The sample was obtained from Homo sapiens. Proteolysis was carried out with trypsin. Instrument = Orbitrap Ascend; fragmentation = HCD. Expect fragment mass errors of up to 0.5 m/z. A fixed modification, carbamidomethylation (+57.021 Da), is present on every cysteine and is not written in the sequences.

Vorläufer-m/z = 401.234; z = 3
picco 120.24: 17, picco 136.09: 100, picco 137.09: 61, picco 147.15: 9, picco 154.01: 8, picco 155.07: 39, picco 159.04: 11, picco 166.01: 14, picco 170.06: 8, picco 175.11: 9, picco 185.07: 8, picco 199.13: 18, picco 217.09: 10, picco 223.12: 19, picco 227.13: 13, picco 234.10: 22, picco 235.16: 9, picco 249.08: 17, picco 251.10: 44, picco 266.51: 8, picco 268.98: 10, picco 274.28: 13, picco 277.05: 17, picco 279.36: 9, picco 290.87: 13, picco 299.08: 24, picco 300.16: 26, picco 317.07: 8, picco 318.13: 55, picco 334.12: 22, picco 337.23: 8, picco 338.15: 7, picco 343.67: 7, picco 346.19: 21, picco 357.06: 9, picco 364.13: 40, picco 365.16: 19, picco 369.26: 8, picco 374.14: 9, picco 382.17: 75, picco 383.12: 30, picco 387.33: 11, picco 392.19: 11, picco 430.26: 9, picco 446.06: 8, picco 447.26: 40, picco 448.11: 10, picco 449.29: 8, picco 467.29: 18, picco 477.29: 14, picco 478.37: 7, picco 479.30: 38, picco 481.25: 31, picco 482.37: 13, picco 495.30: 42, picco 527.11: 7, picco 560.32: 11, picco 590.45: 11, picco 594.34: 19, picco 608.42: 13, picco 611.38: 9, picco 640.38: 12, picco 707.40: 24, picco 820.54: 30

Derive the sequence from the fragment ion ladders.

Neutral mass 1200.680 Da (precursor m/z 401.234, 3+).

y ions: C-terminus first, starting mass water plus a proton (19.018):
y? 155.07: +136.05 = a gap, left open
y? 318.13: +163.06 = Y
y? 481.25: +163.12 = Y
y? 594.34: +113.09 = L/I
y? 707.40: +113.06 = L/I
y? 820.54: +113.14 = L/I
Last y ion to MH+: 381.15 = a gap, left open

b series, N-terminal residue first, counted from a proton (1.007):
b? 382.17: +381.16 = a gap, left open
b? 495.30: +113.13 = L/I
b? 608.42: +113.12 = L/I

These singly charged ions give only part of the sequence: [381.16 Da]LLLYY[136.05 Da]. L = Leu or Ile.

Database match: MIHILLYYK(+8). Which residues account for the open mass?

- MIH: calculated 381.183, observed 381.16
- K(+8): calculated 136.109, observed 136.05
The whole peptide comes to 1200.682 Da, against 1200.680 measured.

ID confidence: firm, 99%
Peak annotations: 136.09 -> imm Y, 155.07 -> y_1, 217.09 -> a_2, 227.13 -> b_2-H2O, 300.16 -> y_2-H2O, 318.13 -> y_2, 364.13 -> b_3-H2O, 382.17 -> b_3, 477.29 -> b_4-H2O, 479.30 -> y_7++, 481.25 -> y_3, 482.37 -> y_3 13C, 495.30 -> b_4, 594.34 -> y_4, 608.42 -> b_5, 707.40 -> y_5, 820.54 -> y_6